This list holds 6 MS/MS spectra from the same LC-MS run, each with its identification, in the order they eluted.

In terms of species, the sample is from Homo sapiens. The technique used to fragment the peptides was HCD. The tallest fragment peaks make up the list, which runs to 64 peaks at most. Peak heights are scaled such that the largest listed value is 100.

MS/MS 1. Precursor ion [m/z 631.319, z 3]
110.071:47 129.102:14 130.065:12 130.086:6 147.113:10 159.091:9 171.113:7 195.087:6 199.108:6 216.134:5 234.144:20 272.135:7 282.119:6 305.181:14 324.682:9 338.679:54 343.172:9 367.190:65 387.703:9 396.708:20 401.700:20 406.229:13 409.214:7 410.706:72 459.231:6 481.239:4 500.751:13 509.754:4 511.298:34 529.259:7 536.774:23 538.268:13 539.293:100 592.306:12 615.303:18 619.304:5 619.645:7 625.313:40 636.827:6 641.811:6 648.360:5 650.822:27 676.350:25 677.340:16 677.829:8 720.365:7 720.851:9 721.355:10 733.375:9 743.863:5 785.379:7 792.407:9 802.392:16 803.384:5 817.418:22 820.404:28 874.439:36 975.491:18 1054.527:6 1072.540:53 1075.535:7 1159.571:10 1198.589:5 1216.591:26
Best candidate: RDAPVHGSPTGPGAWTASK
P(correct): 0.99
Could also be: -
Matched intensity: 90%
Annotated peaks: 110.071 -> imm(H) | 129.102 -> y1-H2O | 130.086 -> y1-NH3 | 147.113 -> y1 | 159.091 -> imm(W) | 171.113 -> int(PT-CO) | 195.087 -> int(HG) | 199.108 -> int(PT) | 216.134 -> y2-H2O | 234.144 -> y2 | 272.135 -> b2 | 282.119 -> int(HGS) | 305.181 -> y3 | 338.679 -> b6++ | 343.172 -> b3 | 367.190 -> b7++ | 401.700 -> b8-H2O++ | 406.229 -> y4 | 409.214 -> y8++ | 410.706 -> b8++ | 459.231 -> b9++ | 481.239 -> int(PTGPGA) | 500.751 -> b10-H2O++ | 509.754 -> b10++ | 511.298 -> a5 | 529.259 -> b11-H2O++ | 536.774 -> y11++ | 538.268 -> b11++ | 539.293 -> b5 | 592.306 -> y5 | 615.303 -> b13++ | 625.313 -> parent-H2O+++ | 641.811 -> b14-H2O++ | 648.360 -> a6 | 650.822 -> b14++ | 676.350 -> b6 | 720.365 -> y7 | 733.375 -> b7 | 743.863 -> b15++ | 785.379 -> b16-H2O++ | 792.407 -> a8 | 802.392 -> b8-H2O | 803.384 -> b8-NH3 | 817.418 -> y8 | 820.404 -> b8 | 874.439 -> y9 | 975.491 -> y10 | 1054.527 -> y11-H2O | 1072.540 -> y11 | 1075.535 -> b11 | 1159.571 -> y12 | 1198.589 -> y13-H2O | 1216.591 -> y13

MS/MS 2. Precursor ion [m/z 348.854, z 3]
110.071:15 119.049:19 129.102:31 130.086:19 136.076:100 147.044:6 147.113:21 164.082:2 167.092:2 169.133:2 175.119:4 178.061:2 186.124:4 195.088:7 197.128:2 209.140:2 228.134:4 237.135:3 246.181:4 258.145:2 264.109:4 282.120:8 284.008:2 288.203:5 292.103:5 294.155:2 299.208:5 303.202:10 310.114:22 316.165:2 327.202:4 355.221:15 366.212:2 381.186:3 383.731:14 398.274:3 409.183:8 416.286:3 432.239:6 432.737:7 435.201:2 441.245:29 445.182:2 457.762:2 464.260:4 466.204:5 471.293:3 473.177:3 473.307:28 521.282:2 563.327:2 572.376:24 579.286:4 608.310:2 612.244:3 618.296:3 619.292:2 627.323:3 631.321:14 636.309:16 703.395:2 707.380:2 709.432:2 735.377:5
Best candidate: YN(+0.98)GHVGLGVK
P(correct): 0.99
Could also be: -
Matched intensity: 70%
Annotated peaks: 110.071 -> imm(H) | 129.102 -> y1-H2O | 130.086 -> y1-NH3 | 136.076 -> imm(Y) | 147.113 -> y1 | 167.092 -> int(GH-CO) | 195.088 -> int(GH) | 209.140 -> int(HV-CO) | 228.134 -> int(GLG) | 237.135 -> int(HV) | 246.181 -> y2 | 294.155 -> int(GHV) | 303.202 -> y3 | 310.114 -> int(N(+0.98)GH) | 327.202 -> int(VGLG) | 355.221 -> y7++ | 383.731 -> y8++ | 398.274 -> y4-H2O | 409.183 -> int(N(+0.98)GHV) | 416.286 -> y4 | 441.245 -> y9++ | 445.182 -> a4 | 473.177 -> b4 | 473.307 -> y5 | 572.376 -> y6 | 612.244 -> b6-NH3 | 709.432 -> y7

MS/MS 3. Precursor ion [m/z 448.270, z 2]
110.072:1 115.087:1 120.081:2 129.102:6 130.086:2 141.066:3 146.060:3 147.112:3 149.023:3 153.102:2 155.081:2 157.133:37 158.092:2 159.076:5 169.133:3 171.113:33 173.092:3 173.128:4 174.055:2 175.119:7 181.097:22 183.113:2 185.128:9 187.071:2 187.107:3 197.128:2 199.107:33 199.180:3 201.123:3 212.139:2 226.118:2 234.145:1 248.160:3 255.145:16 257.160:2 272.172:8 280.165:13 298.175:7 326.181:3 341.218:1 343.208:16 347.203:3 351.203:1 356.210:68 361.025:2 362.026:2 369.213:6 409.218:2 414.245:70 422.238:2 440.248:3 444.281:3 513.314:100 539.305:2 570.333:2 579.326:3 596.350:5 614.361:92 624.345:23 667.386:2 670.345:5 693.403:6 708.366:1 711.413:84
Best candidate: ALPTVAAPR
P(correct): 0.99
Could also be: -
Matched intensity: 86%
Annotated peaks: 157.133 -> a2 | 158.092 -> y1-NH3 | 171.113 -> int(VA) | 173.128 -> int(TV-CO) | 175.119 -> y1 | 181.097 -> int(PT-H2O) | 183.113 -> int(TV-H2O) | 185.128 -> b2 | 199.107 -> int(PT) | 201.123 -> int(TV) | 255.145 -> y2-NH3 | 257.160 -> y5++ | 272.172 -> y2 | 280.165 -> int(PTV-H2O) | 298.175 -> int(PTV) | 326.181 -> y3-NH3 | 343.208 -> y3 | 347.203 -> y7-H2O++ | 356.210 -> y7++ | 369.213 -> int(PTVA) | 414.245 -> y4 | 440.248 -> int(PTVAA) | 513.314 -> y5 | 596.350 -> y6-H2O | 614.361 -> y6 | 693.403 -> y7-H2O | 711.413 -> y7

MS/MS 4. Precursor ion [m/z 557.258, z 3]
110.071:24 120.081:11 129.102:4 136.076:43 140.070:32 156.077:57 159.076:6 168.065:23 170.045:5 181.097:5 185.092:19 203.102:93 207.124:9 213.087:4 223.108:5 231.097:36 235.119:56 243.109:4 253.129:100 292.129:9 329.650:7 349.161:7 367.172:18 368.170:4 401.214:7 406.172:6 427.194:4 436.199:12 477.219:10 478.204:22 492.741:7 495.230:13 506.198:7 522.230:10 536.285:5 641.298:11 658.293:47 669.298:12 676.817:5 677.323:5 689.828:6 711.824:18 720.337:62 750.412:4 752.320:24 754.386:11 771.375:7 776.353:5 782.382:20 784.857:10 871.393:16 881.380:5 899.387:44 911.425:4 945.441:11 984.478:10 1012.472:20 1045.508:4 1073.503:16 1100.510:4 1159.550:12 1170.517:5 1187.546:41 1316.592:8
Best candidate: TESYRDFIYQNPH
P(correct): 0.99
Could also be: -
Matched intensity: 71%
Annotated peaks: 110.071 -> imm(H) | 120.081 -> imm(F) | 136.076 -> imm(Y) | 156.077 -> y1 | 203.102 -> a2 | 213.087 -> b2-H2O | 231.097 -> b2 | 235.119 -> y2-H2O | 243.109 -> int(QN) | 253.129 -> y2 | 292.129 -> int(YQ) | 329.650 -> y5++ | 349.161 -> y3-H2O | 367.172 -> y3 | 406.172 -> int(YQN) | 477.219 -> y4-H2O | 478.204 -> y4-NH3 | 495.230 -> y4 | 522.230 -> int(SYRD) | 658.293 -> y5 | 676.817 -> y10++ | 677.323 -> y10++ M+1 | 711.824 -> y11-NH3++ | 720.337 -> y11++ | 752.320 -> b6 | 771.375 -> y6 | 784.857 -> y12++ | 871.393 -> a7 | 881.380 -> b7-H2O | 899.387 -> b7 | 984.478 -> a8 | 1012.472 -> b8

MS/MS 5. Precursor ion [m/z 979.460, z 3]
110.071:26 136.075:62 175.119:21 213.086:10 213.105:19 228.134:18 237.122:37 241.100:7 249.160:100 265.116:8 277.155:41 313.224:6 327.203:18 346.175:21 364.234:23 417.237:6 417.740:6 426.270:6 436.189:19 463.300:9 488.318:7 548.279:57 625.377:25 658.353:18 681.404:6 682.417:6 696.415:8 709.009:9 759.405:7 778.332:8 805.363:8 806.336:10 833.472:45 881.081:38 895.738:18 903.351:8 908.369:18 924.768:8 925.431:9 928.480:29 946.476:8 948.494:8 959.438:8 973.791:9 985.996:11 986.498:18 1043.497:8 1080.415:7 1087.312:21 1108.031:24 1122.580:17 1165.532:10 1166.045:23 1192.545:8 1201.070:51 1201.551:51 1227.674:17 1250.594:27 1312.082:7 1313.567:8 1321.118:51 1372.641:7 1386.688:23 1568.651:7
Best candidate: YIC(+57.02)VADEDDYRDFVNLDHAHSLLR
P(correct): 0.99
Could also be: -
Matched intensity: 48%
Annotated peaks: 110.071 -> imm(H) | 136.075 -> imm(Y) | 175.119 -> y1 | 228.134 -> int(NL) | 249.160 -> a2 | 277.155 -> b2 | 327.203 -> int(VNL) | 417.237 -> y7++ | 417.740 -> y7++ M+1 | 488.318 -> y4 | 625.377 -> y5 | 696.415 -> y6 | 833.472 -> y7 | 928.480 -> y15++ | 948.494 -> y8 | 973.791 -> parent-NH3+++ | 985.996 -> y16++ | 986.498 -> y16++ M+1 | 1043.497 -> y17++ | 1108.031 -> y18++ | 1165.532 -> y19++ | 1192.545 -> y20-NH3++ | 1201.070 -> y20++ | 1250.594 -> y21++ | 1372.641 -> b23-H2O++

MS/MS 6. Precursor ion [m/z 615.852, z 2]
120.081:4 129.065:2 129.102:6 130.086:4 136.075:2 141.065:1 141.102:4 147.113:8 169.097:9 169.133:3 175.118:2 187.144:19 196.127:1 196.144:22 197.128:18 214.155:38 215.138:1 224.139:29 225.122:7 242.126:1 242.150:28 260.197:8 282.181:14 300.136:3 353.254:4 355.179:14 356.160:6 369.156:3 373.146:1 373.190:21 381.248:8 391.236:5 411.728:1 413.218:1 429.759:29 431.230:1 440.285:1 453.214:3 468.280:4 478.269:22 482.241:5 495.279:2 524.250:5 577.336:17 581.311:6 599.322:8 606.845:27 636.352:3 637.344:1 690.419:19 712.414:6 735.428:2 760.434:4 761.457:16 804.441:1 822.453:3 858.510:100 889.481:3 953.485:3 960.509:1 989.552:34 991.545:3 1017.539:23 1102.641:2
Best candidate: QLMPALVSMLK
P(correct): 0.99
Could also be: -
Matched intensity: 78%
Annotated peaks: 129.102 -> y1-H2O | 130.086 -> y1-NH3 | 141.102 -> int(PA-CO) | 147.113 -> y1 | 169.097 -> int(PA) | 214.155 -> a2 | 224.139 -> b2-H2O | 225.122 -> b2-NH3 | 242.150 -> b2 | 260.197 -> y2 | 282.181 -> int(PAL) | 300.136 -> int(MPA) | 355.179 -> b3-H2O | 356.160 -> b3-NH3 | 373.190 -> b3 | 381.248 -> int(PALV) | 391.236 -> y3 | 413.218 -> int(LMPA) | 429.759 -> y8++ | 431.230 -> int(LVSM) | 453.214 -> b4-NH3 | 468.280 -> int(PALVS) | 478.269 -> y4 | 495.279 -> y9++ | 524.250 -> b5-NH3 | 577.336 -> y5 | 599.322 -> int(PALVSM) | 606.845 -> parent-H2O++ | 636.352 -> b6-H2O | 690.419 -> y6 | 735.428 -> b7-H2O | 761.457 -> y7 | 822.453 -> b8-H2O | 858.510 -> y8 | 953.485 -> b9-H2O | 989.552 -> y9 | 1102.641 -> y10